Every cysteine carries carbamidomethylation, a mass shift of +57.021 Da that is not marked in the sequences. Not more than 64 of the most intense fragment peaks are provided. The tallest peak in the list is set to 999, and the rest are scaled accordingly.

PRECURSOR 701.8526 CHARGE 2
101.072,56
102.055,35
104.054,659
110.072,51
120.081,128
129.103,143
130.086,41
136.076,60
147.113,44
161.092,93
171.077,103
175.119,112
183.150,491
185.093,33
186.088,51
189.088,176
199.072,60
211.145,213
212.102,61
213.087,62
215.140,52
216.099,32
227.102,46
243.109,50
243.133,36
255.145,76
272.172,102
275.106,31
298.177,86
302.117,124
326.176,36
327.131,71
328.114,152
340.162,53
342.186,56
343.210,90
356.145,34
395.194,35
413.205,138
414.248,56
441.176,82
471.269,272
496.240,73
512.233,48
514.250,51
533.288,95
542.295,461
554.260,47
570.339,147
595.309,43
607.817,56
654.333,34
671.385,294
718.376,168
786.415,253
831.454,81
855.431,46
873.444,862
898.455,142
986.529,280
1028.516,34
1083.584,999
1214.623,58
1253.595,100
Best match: TSMPLSDTVGAAPR (99%)
Modifications: none; Elemental formula: C58H99N17O21S; Calculated monoisotopic mass: 1401.6922 Da; Share of listed intensity explained: 74%; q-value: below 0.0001; Species: Gibberella zeae; Measured neutral mass: 1401.691 Da; Stretches of unproven order: T1-S2
Explained peaks: 175.119 y1, 272.172 y2, 343.210 y3, 414.248 y4, 471.269 y5, 570.339 y6, 671.385 y7, 786.415 y8, 873.444 y9, 986.529 y10, 1083.584 y11, 542.295 y11++, 1214.623 y12, 607.817 y12++, 189.088 b2, 255.145 y2-NH3, 855.431 y9-H2O, 533.288 y11-H2O++, 171.077 b2-H2O, 302.117 b3-H2O, 161.092 a2, 183.150 int(PL-CO), 211.145 int(PL), 298.177 int(PLS), 342.186 int(MPL), 413.205 int(PLSD), 514.250 int(PLSDT), 104.054 Imm-M

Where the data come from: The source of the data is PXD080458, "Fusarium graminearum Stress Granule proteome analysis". Origin (species): Fusarium graminearum. Sample details: extract: stress granule-enriched fraction. Cleaved with trypsin. Run on Q Exactive.